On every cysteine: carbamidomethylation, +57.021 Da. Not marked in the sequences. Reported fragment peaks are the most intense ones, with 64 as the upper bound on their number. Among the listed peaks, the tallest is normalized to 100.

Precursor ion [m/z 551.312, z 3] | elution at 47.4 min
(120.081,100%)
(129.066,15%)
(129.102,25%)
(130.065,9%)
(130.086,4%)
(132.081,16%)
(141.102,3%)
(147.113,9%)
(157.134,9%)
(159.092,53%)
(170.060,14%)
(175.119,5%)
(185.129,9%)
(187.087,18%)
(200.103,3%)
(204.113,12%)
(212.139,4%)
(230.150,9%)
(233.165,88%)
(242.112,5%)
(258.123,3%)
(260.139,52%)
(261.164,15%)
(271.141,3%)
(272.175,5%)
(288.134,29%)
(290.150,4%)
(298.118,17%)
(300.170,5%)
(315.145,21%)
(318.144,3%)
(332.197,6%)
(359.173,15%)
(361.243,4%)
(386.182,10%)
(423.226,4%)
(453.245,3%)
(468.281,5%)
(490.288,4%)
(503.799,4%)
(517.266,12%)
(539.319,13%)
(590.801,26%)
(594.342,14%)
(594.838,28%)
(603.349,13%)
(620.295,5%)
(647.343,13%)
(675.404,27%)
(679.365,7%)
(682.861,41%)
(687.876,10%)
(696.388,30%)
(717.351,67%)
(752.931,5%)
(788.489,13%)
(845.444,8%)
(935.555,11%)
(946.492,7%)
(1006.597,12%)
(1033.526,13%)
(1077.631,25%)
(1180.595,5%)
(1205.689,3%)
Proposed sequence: FLWQAAFIGKETLK
Probability correct: 99%
Could also be: none in contention
Modified residues: none; Chemical formula: C81H122N18O19; Order taken from the database: G9-K10, T12-L13
What each peak is:
- 120.081: immonium F
- 129.102: y1-H2O
- 130.086: y1-NH3
- 147.113: y1
- 159.092: immonium W
- 200.103: QA internal
- 233.165: a2
- 271.141: QAA internal
- 272.175: LW-CO internal
- 290.150: AAF internal
- 300.170: LW internal
- 315.145: WQ internal
- 332.197: AFI internal
- 361.243: y3
- 386.182: WQA internal
- 468.281: y8++
- 490.288: y4
- 503.799: y9++
- 539.319: y10++
- 594.342: y11-H2O++
- 594.838: y11-NH3++
- 603.349: y11++
- 675.404: y6
- 696.388: y12++
- 752.931: y13++
- 788.489: y7
- 935.555: y8
- 1006.597: y9
- 1077.631: y10
- 1205.689: y11

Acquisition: Conditions of this sample: run type: standard. Spectra were acquired by HCD fragmentation. The peptides are synthetic standards.